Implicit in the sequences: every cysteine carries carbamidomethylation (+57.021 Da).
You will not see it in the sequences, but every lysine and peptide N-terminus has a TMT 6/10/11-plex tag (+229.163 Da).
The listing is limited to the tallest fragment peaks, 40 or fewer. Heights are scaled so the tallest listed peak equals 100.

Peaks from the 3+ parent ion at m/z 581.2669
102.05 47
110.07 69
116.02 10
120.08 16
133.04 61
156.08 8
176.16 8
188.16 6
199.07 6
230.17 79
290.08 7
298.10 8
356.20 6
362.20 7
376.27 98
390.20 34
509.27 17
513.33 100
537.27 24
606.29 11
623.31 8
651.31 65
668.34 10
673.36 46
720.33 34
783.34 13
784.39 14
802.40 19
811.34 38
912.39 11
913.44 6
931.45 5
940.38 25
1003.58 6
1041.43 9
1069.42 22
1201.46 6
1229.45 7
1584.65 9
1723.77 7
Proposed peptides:
#1 CFNCEECHK	0.99
Modified residues: only the fixed ones
Monoisotopic mass: 1740.7788 Da
Share of listed intensity explained: 88%
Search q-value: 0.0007
Source protein: LIM zinc-binding domain-containing protein (NEMVEDRAFT_v1g110149, A7S9J0)
Position in protein: 119-127
Specificity: one end was not made by the enzyme
Assigned peaks: y2 = 513.33; y1 = 376.27; cleaved tag = 230.17; Imm-H = 110.07; b3 = 651.31; Imm-C(cam) = 133.04; Imm-E = 102.05; y3 = 673.36; b4 = 811.34; b1 = 390.20; b5 = 940.38; b2 = 537.27; b6 = 1069.42; y4 = 802.40; a2 = 509.27; Imm-F = 120.08; y4-H2O = 784.39; a4 = 783.34; a5 = 912.39; a6 = 1041.43; int CH = 298.10; a3 = 623.31; a1 = 362.20; b7 = 1229.45; int CE = 290.08; a7 = 1201.46; y5-H2O = 913.44; y5 = 931.45

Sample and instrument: Species: Nematostella vectensis. Experimental condition: material: decellularized mesoglea (extracellular matrix). The peptides come from proteins digested with trypsin. Acquisition instrument: Q Exactive.